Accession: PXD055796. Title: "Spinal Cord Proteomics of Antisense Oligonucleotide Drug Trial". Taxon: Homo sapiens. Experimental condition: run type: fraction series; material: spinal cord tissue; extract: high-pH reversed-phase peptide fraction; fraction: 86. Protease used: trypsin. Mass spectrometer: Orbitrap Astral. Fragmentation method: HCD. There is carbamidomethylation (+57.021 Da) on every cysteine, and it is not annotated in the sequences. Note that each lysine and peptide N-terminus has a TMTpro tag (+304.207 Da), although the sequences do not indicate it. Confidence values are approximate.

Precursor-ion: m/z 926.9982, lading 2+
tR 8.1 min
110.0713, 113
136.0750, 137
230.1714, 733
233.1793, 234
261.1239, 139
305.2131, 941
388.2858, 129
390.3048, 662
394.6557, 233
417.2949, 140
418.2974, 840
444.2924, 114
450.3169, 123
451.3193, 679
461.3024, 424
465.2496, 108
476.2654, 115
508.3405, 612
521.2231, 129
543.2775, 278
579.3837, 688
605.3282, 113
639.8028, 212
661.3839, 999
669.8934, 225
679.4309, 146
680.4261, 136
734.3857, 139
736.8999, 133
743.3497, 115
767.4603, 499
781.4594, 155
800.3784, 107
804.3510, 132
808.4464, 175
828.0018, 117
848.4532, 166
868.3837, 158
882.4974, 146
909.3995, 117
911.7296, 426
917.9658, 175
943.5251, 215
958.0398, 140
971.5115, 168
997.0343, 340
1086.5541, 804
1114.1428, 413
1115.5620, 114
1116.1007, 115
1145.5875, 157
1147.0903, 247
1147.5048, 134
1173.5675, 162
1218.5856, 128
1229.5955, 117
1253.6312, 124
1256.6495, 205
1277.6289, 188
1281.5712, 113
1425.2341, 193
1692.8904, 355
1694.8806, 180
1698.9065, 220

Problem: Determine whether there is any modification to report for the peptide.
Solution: Nope.

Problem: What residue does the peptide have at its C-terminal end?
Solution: K, that is, lysine.

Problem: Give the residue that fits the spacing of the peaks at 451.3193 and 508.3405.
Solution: A residue mass of 57.0215, that of glycine (G), matches the observed gap of 57.0212.

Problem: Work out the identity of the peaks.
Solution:
- immonium Y, 136.0750
- whole tag, 305.2131
- a1, 390.3048
- b1, 418.2974
- y1, 451.3193
- y2, 508.3405
- y3, 579.3837
- b3, 661.3839
- y4, 680.4261
- y5, 767.4603
- b4, 808.4464
- y6, 882.4974
- a5, 943.5251
- b5, 971.5115
- b6, 1086.5541
- b7, 1173.5675

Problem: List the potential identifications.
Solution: {"LQDFYDSTAGK": 0.99}

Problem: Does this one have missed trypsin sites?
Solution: Zero missed sites.

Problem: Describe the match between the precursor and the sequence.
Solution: The calculated m/z comes out at 927.0005, for an error of -2.4 ppm.

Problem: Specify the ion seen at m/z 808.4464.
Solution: At m/z 808.4464: b4, corresponding to the first 4 residues (LQDF), charge 1+.